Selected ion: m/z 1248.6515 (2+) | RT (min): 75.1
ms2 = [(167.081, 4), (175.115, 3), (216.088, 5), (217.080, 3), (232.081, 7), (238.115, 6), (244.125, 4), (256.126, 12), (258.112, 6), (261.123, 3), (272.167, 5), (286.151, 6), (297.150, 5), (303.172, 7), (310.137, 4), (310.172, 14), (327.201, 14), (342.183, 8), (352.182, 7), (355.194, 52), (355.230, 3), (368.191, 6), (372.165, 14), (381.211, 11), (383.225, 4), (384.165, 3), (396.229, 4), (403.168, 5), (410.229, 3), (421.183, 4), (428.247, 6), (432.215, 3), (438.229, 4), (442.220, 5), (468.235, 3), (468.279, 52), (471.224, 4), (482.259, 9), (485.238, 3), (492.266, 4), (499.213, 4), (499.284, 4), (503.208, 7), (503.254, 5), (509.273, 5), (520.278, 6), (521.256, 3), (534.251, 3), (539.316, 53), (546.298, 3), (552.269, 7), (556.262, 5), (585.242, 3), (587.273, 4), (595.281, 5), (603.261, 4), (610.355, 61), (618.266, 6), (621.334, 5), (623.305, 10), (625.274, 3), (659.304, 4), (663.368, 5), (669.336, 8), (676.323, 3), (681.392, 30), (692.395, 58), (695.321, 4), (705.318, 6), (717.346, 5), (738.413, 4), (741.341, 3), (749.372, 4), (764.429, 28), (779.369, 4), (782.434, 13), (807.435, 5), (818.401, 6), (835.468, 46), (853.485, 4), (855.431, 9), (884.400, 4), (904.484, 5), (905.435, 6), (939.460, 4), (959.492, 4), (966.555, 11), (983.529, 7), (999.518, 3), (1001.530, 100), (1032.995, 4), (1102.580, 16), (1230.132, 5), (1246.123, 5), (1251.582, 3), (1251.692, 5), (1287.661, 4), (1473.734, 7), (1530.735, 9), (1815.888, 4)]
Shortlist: not identified

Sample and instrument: Material from Pseudomonas phage LUZ19 was analysed. Digestion of the proteins employed trypsin. Instrument = impact II.